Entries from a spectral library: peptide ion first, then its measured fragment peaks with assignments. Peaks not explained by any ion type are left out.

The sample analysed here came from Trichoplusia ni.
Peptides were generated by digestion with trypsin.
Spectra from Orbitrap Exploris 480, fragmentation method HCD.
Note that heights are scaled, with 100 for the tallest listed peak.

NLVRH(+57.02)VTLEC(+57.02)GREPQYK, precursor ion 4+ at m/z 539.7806
129.102/52.4 (y1-H2O+)
130.086/37.2 (y1-NH3+)
133.043/11.2 (C(cam) immonium)
136.076/95.4 (Y immonium)
147.113/41.4 (y1+)
187.144/11.7 (internal-TL-CO)
200.139/47.3 (a2+)
215.139/8.5 (internal-TL)
228.134/14.0 (b2+)
310.176/22.0 (y2+)
330.682/17.9 (b5-NH3++)
339.195/100.0 (b5++)
388.730/14.5 (b6++)
430.248/7.3 (b7-H2O++)
430.749/7.5 (b7-H2O++ iso1)
439.254/15.5 (b7++)
483.305/8.9 (b4+)
511.271/9.1 (y16++++)
519.246/8.2 (y8++)
535.283/17.1 (y4+)
535.526/24.0 (precursor-NH3++++)
535.776/21.9 (precursor-NH3++++ iso1)
560.317/11.6 (b9++)
583.767/9.4 (y9++)
610.643/16.6 (y14+++)
616.316/23.7 (b15+++)
640.309/18.0 (y10++)
643.664/41.6 (y15+++)
681.358/8.3 (y16+++)
690.831/36.9 (y11++)
740.365/17.3 (y12++)
923.967/15.2 (b15++)
924.471/19.9 (b15++ iso1)
1037.484/7.3 (y8+)
1166.522/7.9 (y9+)
Conf.: 90%

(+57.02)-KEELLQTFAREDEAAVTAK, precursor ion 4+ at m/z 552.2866
120.081/30.6 (F immonium)
129.102/45.5 (y1-H2O+)
130.086/27.4 (y1-NH3+)
147.113/51.5 (y1+)
186.124/12.9 (b1+)
200.139/7.0 (y2-H2O+)
201.124/6.2 (y2-NH3+)
218.150/42.8 (y2+)
242.150/7.8 (internal-LQ)
259.092/9.4 (internal-EE)
315.167/17.2 (b2+)
319.198/57.2 (y3+)
372.177/13.2 (internal-EEL)
418.265/20.0 (y4+)
444.209/22.5 (b3+)
489.303/16.6 (y5+)
529.299/13.1 (a4+)
539.282/11.6 (b4-H2O+)
545.281/7.2 (y10++)
557.293/100.0 (b4+)
560.341/11.8 (y6+)
571.794/5.8 (y11-H2O++)
580.799/37.8 (y11++)
642.384/12.7 (a5+)
654.334/56.6 (y12++)
670.378/44.3 (b5+)
689.385/7.9 (y7+)
695.851/6.4 (y13-H2O++)
704.857/95.8 (y13++)
750.874/10.3 (b12-NH3++)
759.882/27.5 (y14-H2O++)
760.378/48.5 (y14-NH3++)
768.886/31.7 (y14++)
798.437/12.2 (b6+)
Conf.: 85%

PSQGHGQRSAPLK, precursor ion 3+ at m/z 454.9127
129.102/46.5 (y1-H2O+)
130.086/47.9 (y1-NH3+)
147.113/53.8 (y1+)
157.097/28.9 (a2+)
167.093/5.9 (internal-GH-CO)
183.149/9.6 (internal-PL-CO)
185.092/14.6 (b2+)
195.088/5.3 (internal-GH)
211.144/4.7 (internal-PL)
216.098/5.2 (internal-SQ)
260.197/5.4 (y2+)
295.140/6.5 (b3-H2O+)
357.249/20.3 (y3+)
422.560/4.8 (y12+++)
424.709/4.2 (b8++)
428.753/4.2 (y8++)
449.235/4.5 (precursor-NH3+++)
468.227/7.9 (b9++)
494.737/18.6 (b10-H2O++)
497.283/17.0 (y9++)
503.744/66.9 (b10++)
525.793/28.8 (y10++)
543.268/4.3 (b11-H2O++)
552.270/27.6 (b11++)
580.816/7.3 (y11-H2O++)
581.312/20.3 (y11-NH3++)
589.823/15.8 (y11++)
608.814/10.9 (b12++)
624.335/7.7 (y12-H2O++)
624.830/18.9 (y12-NH3++)
633.339/100.0 (y12++)
856.497/25.2 (y8+)
993.555/4.7 (y9+)
1006.484/6.8 (b10+)
1050.574/12.8 (y10+)
Conf.: 99%